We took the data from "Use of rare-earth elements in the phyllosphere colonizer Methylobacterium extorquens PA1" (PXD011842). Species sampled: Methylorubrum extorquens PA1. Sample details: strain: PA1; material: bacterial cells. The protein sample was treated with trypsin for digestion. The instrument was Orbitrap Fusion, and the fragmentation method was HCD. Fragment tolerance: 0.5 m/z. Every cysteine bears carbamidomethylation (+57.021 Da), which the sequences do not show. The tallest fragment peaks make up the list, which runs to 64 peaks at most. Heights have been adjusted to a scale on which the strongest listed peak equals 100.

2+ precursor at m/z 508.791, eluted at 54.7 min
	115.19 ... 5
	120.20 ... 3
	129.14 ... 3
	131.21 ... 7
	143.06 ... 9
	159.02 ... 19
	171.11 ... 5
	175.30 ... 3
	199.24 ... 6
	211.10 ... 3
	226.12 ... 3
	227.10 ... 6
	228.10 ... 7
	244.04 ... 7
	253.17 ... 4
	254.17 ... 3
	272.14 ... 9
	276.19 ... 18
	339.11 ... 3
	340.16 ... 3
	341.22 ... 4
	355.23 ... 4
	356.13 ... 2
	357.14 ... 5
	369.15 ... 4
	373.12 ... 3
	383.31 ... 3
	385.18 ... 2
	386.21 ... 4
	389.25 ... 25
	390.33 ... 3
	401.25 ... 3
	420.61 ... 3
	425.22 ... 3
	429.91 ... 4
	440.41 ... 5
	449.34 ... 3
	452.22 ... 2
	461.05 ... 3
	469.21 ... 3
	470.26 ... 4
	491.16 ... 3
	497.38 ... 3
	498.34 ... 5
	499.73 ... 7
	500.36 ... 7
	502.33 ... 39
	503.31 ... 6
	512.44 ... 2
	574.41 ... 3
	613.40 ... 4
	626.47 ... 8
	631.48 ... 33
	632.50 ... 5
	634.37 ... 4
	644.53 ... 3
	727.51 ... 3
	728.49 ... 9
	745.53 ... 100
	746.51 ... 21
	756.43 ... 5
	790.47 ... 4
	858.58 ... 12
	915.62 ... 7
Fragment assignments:
120.20	y1 +T
276.19	y2 +R
389.25	y3 +L
502.33	y4 +L
631.48	y5 +E
745.53	y6 +N
858.58	y7 +I
915.62	y8 +G
159.02	b2 +TG
272.14	b3 +I
386.21	b4 +N
613.40	y5-H2O
727.51	y6-H2O
728.49	y6-NH3
369.15	b4-NH3
497.38	b5-H2O
498.34	b5-NH3
131.21	a2
390.33	y3 isotope
503.31	y4 isotope
632.50	y5 isotope
746.51	y6 isotope
ID: TGINELLRT 0.99
Modifications: none
Intensity explained: 67%
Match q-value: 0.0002
Source protein: 2,3,4,5-tetrahydropyridine-2,6-dicarboxylate N-succinyltransferase (dapD, A9W317)
Protein positions: 272-280
Species: Methylorubrum extorquens
Observed mass: 1015.567 Da
Residues the ladder does not order: none